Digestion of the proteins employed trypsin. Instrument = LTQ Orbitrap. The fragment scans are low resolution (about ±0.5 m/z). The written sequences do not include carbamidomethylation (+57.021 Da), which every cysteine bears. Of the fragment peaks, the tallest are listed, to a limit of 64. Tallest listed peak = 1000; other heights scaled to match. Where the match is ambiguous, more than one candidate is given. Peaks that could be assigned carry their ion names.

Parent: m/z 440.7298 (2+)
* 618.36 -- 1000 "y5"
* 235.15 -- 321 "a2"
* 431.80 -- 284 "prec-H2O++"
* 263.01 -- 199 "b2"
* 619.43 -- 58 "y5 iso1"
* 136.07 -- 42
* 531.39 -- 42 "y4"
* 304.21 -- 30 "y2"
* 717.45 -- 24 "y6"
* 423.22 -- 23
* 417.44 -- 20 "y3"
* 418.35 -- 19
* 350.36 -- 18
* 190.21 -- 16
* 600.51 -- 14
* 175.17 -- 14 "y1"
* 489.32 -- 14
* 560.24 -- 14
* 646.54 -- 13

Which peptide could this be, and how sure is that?
- YVSNLER | firm, 99%

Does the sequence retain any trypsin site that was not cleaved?
No site was missed.